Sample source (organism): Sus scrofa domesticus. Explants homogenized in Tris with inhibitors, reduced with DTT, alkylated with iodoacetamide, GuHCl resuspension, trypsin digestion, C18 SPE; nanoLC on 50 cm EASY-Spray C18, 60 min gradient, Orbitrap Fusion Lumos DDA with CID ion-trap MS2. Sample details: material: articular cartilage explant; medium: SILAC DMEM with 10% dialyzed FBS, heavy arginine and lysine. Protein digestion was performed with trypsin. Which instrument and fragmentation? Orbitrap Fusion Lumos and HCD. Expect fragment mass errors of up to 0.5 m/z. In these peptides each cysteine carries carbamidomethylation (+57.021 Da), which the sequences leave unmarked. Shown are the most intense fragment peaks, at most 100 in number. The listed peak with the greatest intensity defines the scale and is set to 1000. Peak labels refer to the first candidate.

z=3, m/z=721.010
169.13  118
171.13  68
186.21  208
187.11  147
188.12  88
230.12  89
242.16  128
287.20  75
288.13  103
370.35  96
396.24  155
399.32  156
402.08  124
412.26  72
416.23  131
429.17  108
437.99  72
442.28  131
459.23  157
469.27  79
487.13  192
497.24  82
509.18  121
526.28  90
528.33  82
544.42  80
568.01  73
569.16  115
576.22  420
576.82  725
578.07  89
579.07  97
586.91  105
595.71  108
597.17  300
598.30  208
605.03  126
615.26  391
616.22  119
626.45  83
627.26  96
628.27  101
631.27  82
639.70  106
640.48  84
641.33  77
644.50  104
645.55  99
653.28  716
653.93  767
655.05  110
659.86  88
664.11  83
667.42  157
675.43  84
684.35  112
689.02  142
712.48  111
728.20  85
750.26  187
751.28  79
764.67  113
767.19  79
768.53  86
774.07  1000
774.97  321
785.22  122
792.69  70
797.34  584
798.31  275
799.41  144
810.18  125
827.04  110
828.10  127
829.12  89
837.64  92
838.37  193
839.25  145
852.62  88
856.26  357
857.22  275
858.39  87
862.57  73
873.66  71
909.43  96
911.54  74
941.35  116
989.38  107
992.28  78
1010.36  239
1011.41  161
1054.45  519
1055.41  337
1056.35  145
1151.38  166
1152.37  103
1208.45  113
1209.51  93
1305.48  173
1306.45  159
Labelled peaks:
  230.12 y5^2
  287.20 y3-H2O
  288.13 b3 or y3-NH3
  399.32 y9^2
  402.08 y4
  459.23 y5
  469.27 b6-H2O
  487.13 b6
  576.22 y13^2
  597.17 b8-H2O
  605.03 y14^2
  615.26 b8
  616.22 b8 13C
  627.26 y7
  639.70 b16^2
  653.28 y15^2
  684.35 y8
  689.02 y16^2
  728.20 b9
  767.19 b10-H2O
  774.07 y18^2
  785.22 b10
  797.34 y9
  798.31 y9 13C
  838.37 y20^2 or b11-H2O
  856.26 b11
  873.66 y21^2
  941.35 y11
  992.28 b13-H2O
  1010.36 b13
  1011.41 b13 13C
  1054.45 y12
  1055.41 y12 13C
  1208.45 y14
  1209.51 y14 13C
  1305.48 y15
  1306.45 y15 13C
Ranking: {"GETGAAGAP[Oxidation]GAPGPP[Oxidation]GSP[Oxidation]GPAGPTGK": 0.75, "none of these": 0.25}